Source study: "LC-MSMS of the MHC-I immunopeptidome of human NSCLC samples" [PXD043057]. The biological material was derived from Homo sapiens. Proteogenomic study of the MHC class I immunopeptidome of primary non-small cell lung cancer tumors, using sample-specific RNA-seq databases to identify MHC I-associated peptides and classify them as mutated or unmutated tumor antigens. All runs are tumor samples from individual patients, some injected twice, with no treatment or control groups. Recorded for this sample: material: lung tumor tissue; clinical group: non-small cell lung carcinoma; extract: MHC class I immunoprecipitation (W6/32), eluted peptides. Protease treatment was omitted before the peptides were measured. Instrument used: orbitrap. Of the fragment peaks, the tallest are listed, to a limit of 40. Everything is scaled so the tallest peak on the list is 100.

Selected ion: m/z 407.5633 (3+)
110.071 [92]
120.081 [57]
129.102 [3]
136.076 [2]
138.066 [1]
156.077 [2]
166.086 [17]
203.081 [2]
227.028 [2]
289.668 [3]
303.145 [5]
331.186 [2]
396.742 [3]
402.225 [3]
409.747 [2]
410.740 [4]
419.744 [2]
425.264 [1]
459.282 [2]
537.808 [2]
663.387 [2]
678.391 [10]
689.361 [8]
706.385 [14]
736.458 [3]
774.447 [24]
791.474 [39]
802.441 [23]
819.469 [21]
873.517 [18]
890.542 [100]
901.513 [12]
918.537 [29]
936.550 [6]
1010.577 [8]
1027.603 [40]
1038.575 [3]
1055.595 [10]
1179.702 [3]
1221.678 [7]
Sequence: HQRRQLVHF (99%)
PTMs: none; Theoretical neutral mass: 1219.6687 Da; Matched intensity: 82%; Bonds covered: 5 of 8; Source protein: Opioid growth factor receptor (OGFR, Q9NZT2); Residues: 265-273; Species: Homo sapiens; Precursor neutral mass: 1219.668 Da
Peak assignments:
ion	m/z
immonium H	110.071
immonium F	120.081
y1	166.086
b4++	289.668
y2	303.145
a5	678.391
b5-NH3	689.361
b5	706.385
a6	791.474
b6-NH3	802.441
b6	819.469
a7	890.542
b7-NH3	901.513
b7	918.537
a8	1027.603
b8-NH3	1038.575
b8	1055.595